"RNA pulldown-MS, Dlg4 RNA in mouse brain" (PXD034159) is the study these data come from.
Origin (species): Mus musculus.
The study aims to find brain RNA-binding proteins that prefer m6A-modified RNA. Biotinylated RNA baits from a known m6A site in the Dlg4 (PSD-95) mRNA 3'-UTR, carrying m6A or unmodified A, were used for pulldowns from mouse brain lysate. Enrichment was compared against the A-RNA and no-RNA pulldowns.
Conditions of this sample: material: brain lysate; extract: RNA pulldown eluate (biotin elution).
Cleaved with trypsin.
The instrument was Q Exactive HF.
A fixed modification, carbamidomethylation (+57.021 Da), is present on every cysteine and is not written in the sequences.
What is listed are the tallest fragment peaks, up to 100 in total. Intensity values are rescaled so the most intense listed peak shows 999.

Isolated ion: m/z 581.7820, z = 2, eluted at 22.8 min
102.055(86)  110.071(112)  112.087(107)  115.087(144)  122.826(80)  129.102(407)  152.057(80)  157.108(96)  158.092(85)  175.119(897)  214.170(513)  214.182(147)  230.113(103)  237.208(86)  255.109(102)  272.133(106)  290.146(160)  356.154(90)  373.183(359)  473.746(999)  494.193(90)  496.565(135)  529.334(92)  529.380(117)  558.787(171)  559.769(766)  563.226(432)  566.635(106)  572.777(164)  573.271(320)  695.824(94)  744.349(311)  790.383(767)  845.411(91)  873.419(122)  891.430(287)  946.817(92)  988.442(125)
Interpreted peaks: 175.119 -> y1 +R | 290.146 -> y2 +N(deam) | 790.383 -> y6 | 473.746 -> y7^2+ +R | 373.183 -> b3 +TDR | 873.419 -> b7 | 988.442 -> b8 +N(deam) | 157.108 -> y1-18 | 158.092 -> y1-17 | 272.133 -> y2-18 | 356.154 -> b3-17 | 572.777 -> prec-18^2+ | 573.271 -> prec-17^2+ | 112.087 -> immonium R-17
Sequences that fit: {"TDRPQFQN(deam)R": "firm"}
Mods: deamidation on N8
Molecular formula: C48H75N17O17
Calculated monoisotopic mass: 1161.5527 Da
Intensity explained: 49%
Backbone bonds with an ion: 4 of 8
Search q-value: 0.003
Protein's organism: Mus musculus
Neutral mass: 1161.549 Da
Order taken from the database: T1-D2, P4-Q7